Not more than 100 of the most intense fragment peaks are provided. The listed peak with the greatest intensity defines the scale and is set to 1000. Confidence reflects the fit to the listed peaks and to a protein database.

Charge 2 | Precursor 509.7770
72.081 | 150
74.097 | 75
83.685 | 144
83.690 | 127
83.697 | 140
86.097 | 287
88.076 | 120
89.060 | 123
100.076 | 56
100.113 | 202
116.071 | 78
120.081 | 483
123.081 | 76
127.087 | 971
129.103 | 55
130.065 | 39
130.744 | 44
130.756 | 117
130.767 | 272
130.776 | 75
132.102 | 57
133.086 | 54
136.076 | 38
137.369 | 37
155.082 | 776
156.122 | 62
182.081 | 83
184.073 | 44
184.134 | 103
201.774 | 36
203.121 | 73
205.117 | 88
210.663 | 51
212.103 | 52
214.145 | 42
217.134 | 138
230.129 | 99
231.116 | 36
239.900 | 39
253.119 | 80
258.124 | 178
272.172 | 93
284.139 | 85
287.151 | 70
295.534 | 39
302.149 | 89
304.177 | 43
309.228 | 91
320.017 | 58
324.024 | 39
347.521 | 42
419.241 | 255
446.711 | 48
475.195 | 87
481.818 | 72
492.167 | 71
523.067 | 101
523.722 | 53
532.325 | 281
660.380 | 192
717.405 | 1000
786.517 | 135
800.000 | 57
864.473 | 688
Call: GPFGQIFRP, 60%; or GPFGQLFRP, 40%
The I/L forms fit the peaks equally well.
Observed mass: 1017.539 Da
Peaks accounted for, taking the likeliest candidate: 717.41 -> y6; 127.09 -> a2; 155.08 -> b2; 864.47 -> y7; 120.08 -> imm F; 86.10 -> imm L/I; 532.33 -> y4; 419.24 -> y3; 660.38 -> y5; 272.17 -> y2; 302.15 -> b3; 284.14 -> b3-H2O; 116.07 -> y1; 304.18 -> FR internal

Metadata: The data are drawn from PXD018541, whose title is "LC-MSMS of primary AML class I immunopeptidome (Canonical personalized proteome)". Organism: Homo sapiens. Experimental condition: material: leukemic blasts; clinical group: acute myeloid leukemia; extract: MHC class I peptides. Peptides analyzed as is, no protease digest. Data were collected on Q Exactive HF.